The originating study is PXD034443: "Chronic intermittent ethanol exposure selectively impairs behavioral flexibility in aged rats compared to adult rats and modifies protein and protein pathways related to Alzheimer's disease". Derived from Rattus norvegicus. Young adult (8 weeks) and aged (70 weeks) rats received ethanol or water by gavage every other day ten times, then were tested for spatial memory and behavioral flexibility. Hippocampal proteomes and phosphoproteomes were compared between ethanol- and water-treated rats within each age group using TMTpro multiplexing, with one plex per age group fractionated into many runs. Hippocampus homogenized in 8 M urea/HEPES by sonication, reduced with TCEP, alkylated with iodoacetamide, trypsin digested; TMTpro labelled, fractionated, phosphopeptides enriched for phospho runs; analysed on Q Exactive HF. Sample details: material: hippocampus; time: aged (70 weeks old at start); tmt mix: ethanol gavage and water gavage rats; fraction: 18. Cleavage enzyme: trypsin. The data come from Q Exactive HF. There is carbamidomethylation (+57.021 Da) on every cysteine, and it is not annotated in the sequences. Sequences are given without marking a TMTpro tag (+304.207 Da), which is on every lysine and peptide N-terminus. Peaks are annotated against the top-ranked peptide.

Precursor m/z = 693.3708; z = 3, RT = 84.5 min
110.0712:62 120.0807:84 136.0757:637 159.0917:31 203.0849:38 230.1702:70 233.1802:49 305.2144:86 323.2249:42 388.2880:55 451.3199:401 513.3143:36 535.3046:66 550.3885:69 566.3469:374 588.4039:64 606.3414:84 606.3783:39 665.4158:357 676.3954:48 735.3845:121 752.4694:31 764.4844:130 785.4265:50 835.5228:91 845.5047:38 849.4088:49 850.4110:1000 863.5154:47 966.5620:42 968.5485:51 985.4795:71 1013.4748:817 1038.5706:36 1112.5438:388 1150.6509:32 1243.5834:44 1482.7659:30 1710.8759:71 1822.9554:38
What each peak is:
ion	m/z
y1	451.3199
y2	566.3469
y3	665.4158
y4	764.4844
y5	835.5228
y6	966.5620
b2	535.3046
b3	606.3414
b4	735.3845
b5	850.4110
b6	1013.4748
b7	1112.5438
b8	1243.5834
a6	985.4795
internal MA	203.0849
Y immonium	136.0757
whole tag	305.2144
Best hit: TEAEDYVMAVVDK (very high, 99%)
Calculated mass: 2077.0899 Da; Precursor error: +0.3 ppm; Intensity explained: 81%; Bond coverage: 11 of 12; From protein: Microtubule-associated protein 1B (Map1b, P15205); Species: Rattus norvegicus; Neutral mass: 2077.091 Da